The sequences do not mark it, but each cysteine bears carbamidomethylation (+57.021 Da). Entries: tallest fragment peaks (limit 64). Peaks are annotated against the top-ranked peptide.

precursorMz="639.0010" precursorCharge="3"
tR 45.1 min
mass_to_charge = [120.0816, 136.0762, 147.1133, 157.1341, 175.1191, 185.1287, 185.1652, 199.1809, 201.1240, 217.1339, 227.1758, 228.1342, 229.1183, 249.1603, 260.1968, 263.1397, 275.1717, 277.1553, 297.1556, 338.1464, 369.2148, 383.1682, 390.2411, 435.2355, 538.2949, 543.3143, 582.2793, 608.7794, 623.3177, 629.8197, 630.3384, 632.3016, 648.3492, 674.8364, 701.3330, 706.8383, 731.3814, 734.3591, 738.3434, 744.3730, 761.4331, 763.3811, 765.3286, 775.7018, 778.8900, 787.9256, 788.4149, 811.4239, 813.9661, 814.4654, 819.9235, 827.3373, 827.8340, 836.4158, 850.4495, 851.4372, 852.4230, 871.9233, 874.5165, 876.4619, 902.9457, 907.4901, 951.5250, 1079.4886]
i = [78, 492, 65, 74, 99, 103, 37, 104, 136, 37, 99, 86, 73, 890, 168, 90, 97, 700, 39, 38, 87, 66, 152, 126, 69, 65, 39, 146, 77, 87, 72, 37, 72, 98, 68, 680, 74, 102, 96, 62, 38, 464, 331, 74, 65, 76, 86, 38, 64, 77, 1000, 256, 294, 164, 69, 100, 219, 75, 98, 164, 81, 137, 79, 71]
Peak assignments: y1 +K 147.1133, y2 +Q 275.1717, y6 765.3286, y6++ 383.1682, y9 +SNI 1079.4886, y10++ +H 608.7794, y12++ +PV 706.8383, y13++ +L 763.3811, y14++ +I 819.9235, y15++ +L 876.4619, b2 +YL 277.1553, b3 +I 390.2411, y6-CH4SO 701.3330, y12-CH4SO++ 674.8364, y13-CH4SO++ 731.3814, y14-CH4SO++ 787.9256, a2 249.1603, int LI-CO 199.1809, int LI 227.1758, int NI 228.1342, int PVHSNI 648.3492, imm. Y 136.0762
Assignment: YLILPVHSNIPMM(ox)DQK, 65% / YLILPVHSNIPM(ox)MDQK, 35%
Positional isomers that this scan does not fully resolve.

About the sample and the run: Organism(s): Homo sapiens. Enzyme: trypsin. The fragmentation method was HCD.